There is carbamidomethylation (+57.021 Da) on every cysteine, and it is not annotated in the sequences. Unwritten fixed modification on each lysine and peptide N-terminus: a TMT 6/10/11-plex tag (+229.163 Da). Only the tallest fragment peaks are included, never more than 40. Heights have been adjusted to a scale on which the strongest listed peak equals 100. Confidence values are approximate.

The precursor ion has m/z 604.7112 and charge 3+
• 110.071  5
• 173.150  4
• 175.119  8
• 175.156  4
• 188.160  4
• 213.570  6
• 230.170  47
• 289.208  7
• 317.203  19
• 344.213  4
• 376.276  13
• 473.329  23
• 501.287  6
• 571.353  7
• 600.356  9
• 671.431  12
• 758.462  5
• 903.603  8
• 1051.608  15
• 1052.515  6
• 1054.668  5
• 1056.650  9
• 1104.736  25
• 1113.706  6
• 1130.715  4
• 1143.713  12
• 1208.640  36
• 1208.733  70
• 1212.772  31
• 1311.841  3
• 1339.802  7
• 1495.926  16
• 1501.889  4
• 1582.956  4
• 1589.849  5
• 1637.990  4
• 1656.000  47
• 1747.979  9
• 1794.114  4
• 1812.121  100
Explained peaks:
  376.276 y1+
  473.329 y2+
  671.431 y4+
  758.462 y5+
  1212.772 y7+
  1311.841 y8+
  1495.926 y10+
  317.203 b1+
  501.287 b3+
  600.356 b4+
  1054.668 b6+
  571.353 b7++
  1339.802 b9+
  289.208 a1+
  1812.121 prec+
  230.170 whole tag
Best hit: SPSVPKSPTPK (high)
PTMs: only the fixed ones; Monoisotopic mass: 1811.1125 Da; Precursor mass error: -0.4 ppm; Matched intensity: 51%; Species: Homo sapiens; Precursor neutral mass: 1811.112 Da; Residues whose order the peaks leave open: P2-S3, P5-K6, P8-T9

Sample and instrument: The specimen is from Homo sapiens. For digestion, trypsin was used. MS used: Q Exactive HF-X. Fragment peaks have been charge-reduced to 1+ wherever their charge could be determined.